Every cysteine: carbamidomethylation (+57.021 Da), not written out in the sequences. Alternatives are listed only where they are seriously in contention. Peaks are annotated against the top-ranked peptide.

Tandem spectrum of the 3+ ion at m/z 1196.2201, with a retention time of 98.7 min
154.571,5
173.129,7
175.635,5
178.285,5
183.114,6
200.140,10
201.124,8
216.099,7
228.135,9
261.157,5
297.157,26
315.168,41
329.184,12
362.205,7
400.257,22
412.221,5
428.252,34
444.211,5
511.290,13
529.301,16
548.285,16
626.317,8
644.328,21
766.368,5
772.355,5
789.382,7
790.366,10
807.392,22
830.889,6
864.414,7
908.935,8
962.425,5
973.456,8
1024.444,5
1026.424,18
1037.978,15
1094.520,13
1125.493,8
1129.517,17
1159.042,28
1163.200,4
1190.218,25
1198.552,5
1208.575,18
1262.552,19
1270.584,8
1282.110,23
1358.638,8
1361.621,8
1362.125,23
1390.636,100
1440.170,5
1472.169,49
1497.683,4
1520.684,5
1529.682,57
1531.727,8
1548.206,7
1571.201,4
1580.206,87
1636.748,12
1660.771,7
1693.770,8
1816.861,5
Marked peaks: {"a2": 173.13, "b2-H2O": 183.11, "internal NL-CO": 200.14, "b2": 201.12, "internal TN": 216.10, "internal NL": 228.14, "y2": 261.16, "b3-H2O": 297.16, "b3": 315.17, "internal TNL": 329.18, "y3": 362.21, "a4": 400.26, "b4": 428.25, "internal NLTD": 444.21, "b5-H2O": 511.29, "b5": 529.30, "y4": 548.29, "b6-H2O": 626.32, "b6": 644.33, "y13^2": 766.37, "b7-H2O": 789.38, "b7-NH3": 790.37, "b7": 807.39, "y14^2": 830.89, "b8": 864.41, "y16^2": 908.94, "y8-CH4SO": 962.43, "y17^2": 973.46, "b9": 1024.44, "y8": 1026.42, "y18^2": 1037.98, "y19^2": 1094.52, "y9": 1125.49, "y29^3": 1129.52, "y20^2": 1159.04, "y30^3": 1163.20, "prec-H2O^3": 1190.22, "y10-CH4SO": 1198.55, "y21^2": 1208.58, "y10": 1262.55, "b11": 1270.58, "y22^2": 1282.11, "y24-CH4SO^2": 1358.64, "y11": 1361.62, "y23^2": 1362.13, "y24^2": 1390.64, "y25-CH4SO^2": 1440.17, "y25^2": 1472.17, "y26-CH4SO^2": 1497.68, "y26-H2O^2": 1520.68, "y26^2": 1529.68, "y13": 1531.73, "y27-CH4SO^2": 1548.21, "y27-H2O^2": 1571.20, "y27^2": 1580.21, "y28^2": 1636.75, "y14": 1660.77, "y29^2": 1693.77, "y16": 1816.86}
Rank 1: VTNLTDYGCFVEIEEGVEGLVHVSEM[Oxidation]DWTNK, probability 99%
Modifications: oxidation on M26 | Formula: C156H236N38O55S2 | Calculated monoisotopic mass: 3585.6280 Da | Error: +2.9 ppm | Cleavages seen: 24 of 30 | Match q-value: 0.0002 | Species: Escherichia coli | Precursor neutral mass: 3585.638 Da | Stretches of unproven order: G16-V17, G19-L20, S24-D27, N30-K31

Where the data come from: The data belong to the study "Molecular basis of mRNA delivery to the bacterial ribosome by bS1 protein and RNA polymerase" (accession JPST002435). The sample was prepared from Escherichia coli. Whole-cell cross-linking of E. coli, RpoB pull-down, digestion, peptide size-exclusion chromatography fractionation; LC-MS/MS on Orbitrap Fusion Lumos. The sample: fraction: peptide SEC fraction 7. Proteolytic enzyme: trypsin. Setup: Orbitrap Fusion Lumos, HCD.